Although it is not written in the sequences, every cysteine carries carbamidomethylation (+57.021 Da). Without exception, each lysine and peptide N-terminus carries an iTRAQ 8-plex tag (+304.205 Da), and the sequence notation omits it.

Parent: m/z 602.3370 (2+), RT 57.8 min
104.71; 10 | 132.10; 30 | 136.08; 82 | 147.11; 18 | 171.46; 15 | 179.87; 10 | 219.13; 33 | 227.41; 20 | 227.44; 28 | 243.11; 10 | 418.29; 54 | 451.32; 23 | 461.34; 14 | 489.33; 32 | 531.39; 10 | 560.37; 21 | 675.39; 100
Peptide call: LAADYFSL (probable, 90%)
Chemical formula: C50[13C]7H86N11[15N]O16
Calculated mass: 1202.6490 Da
Mass error: +8.7 ppm
Intensity explained: 72%
Protein's organism: Capra hircus
Stretches of unproven order: Y5-F6
What each peak is:
104.71; 10 "none" | 132.10; 30 "y1" | 136.08; 82 "immonium Y" | 147.11; 18 "none" | 171.46; 15 "none" | 179.87; 10 "none" | 219.13; 33 "y2" | 227.41; 20 "none" | 227.44; 28 "none" | 243.11; 10 "none" | 418.29; 54 "b1" | 451.32; 23 "none" | 461.34; 14 "a2" | 489.33; 32 "b2" | 531.39; 10 "none" | 560.37; 21 "b3" | 675.39; 100 "b4"

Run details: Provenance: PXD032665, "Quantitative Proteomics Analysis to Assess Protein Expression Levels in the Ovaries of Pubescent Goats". Sample source (organism): Capra hircus. Recorded for this sample: strain: Anhui white goat; material: ovary; itraq mix: prepubertal and pubertal ovaries. Digestion protease: trypsin. The measurements were made on Q Exactive HF.